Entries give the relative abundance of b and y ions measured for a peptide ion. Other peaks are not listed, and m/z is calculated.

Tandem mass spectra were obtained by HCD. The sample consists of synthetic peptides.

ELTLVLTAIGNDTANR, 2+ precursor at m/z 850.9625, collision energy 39
(175.119, 38) [y(1)+]
(243.134, 43) [b(2)+]
(289.162, 8) [y(2)+]
(344.182, 54) [b(3)+]
(360.199, 13) [y(3)+]
(457.266, 15) [b(4)+]
(461.247, 100) [y(4)+]
(556.334, 7) [b(5)+]
(576.274, 10) [y(5)+]
(690.317, 13) [y(6)+]
(747.338, 67) [y(7)+]
(860.422, 49) [y(8)+]
(931.459, 46) [y(9)+]
(1032.507, 70) [y(10)+]
(1145.591, 80) [y(11)+]
(1244.659, 31) [y(12)+]
(1357.743, 7) [y(13)+]
(1458.791, 2) [y(14)+]

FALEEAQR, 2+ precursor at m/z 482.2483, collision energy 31
(175.119, 11) [y(1)+]
(219.113, 47) [b(2)+]
(303.178, 4) [y(2)+]
(332.197, 5) [b(3)+]
(373.196, 3) [y(6)++]
(374.215, 18) [y(3)+]
(503.257, 46) [y(4)+]
(632.300, 71) [y(5)+]
(745.384, 100) [y(6)+]
(816.421, 40) [y(7)+]

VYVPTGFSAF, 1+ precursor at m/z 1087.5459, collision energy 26
(263.139, 5) [b(2)+]
(362.207, 3) [b(3)+]
(528.245, 1) [y(5)+]
(617.329, 3) [b(6)+]
(726.346, 100) [y(7)+]
(764.398, 10) [b(7)+]
(825.414, 14) [y(8)+]
(851.430, 4) [b(8)+]
(922.467, 5) [b(9)+]

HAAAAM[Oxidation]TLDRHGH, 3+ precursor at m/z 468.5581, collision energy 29
(156.077, 63) [y(1)+]
(209.103, 93) [b(2)+]
(213.098, 36) [y(2)+]
(253.633, 22) [y(4)++]
(280.140, 10) [b(3)+]
(285.129, 14) [b(6)++]
(311.146, 4) [y(5)++]
(335.652, 3) [b(7)++]
(350.157, 9) [y(3)+]
(351.178, 15) [b(4)+]
(367.688, 7) [y(6)++]
(418.212, 8) [y(7)++]
(422.215, 39) [b(5)+]
(491.730, 9) [y(8)++]
(506.258, 16) [y(4)+]
(527.248, 10) [y(9)++]
(527.759, 11) [b(10)++]
(562.767, 17) [y(10)++]
(569.250, 10) [b(6)+]
(596.288, 12) [b(11)++]
(598.285, 56) [y(11)++]
(621.285, 40) [y(5)+]
(624.799, 36) [b(12)++]
(633.804, 100) [y(12)++]
(670.298, 8) [b(7)+]
(734.369, 19) [y(6)+]
(835.417, 23) [y(7)+]
(898.409, 5) [b(9)+]
(982.452, 4) [y(8)+]
(1054.510, 3) [b(10)+]

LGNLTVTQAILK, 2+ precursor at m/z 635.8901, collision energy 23
(147.113, 10) [y(1)+]
(171.113, 5) [b(2)+]
(260.197, 15) [y(2)+]
(285.156, 52) [b(3)+]
(373.281, 6) [y(3)+]
(398.240, 29) [b(4)+]
(444.318, 7) [y(4)+]
(493.816, 1) [y(9)++]
(499.287, 13) [b(5)+]
(550.837, 9) [y(10)++]
(572.377, 9) [y(5)+]
(579.348, 3) [y(11)++]
(598.356, 8) [b(6)+]
(673.424, 52) [y(6)+]
(699.404, 2) [b(7)+]
(772.493, 52) [y(7)+]
(827.462, 1) [b(8)+]
(873.540, 100) [y(8)+]
(898.499, 2) [b(9)+]
(986.624, 15) [y(9)+]
(1011.583, 5) [b(10)+]
(1100.667, 3) [y(10)+]
(1124.667, 3) [b(11)+]
(1157.689, 7) [y(11)+]

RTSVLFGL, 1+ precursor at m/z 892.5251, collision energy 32
(258.156, 28) [b(2)+]
(336.192, 38) [y(3)+]
(345.188, 48) [b(3)+]
(444.257, 44) [b(4)+]
(449.276, 24) [y(4)+]
(557.341, 76) [b(5)+]
(704.409, 68) [b(6)+]
(761.430, 100) [b(7)+]

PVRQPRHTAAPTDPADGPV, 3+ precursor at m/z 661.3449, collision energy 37
(215.139, 49) [y(2)+]
(272.160, 10) [y(3)+]
(353.230, 4) [b(3)+]
(387.187, 1) [y(4)+]
(481.288, 2) [b(4)+]
(522.297, 3) [b(9)++]
(555.277, 3) [y(6)+]
(557.815, 10) [b(10)++]
(606.341, 1) [b(11)++]
(656.865, 4) [b(12)++]
(714.379, 100) [b(13)++]
(734.442, 1) [b(6)+]
(762.905, 2) [b(14)++]
(798.424, 4) [b(15)++]
(855.937, 9) [b(16)++]
(884.448, 8) [b(17)++]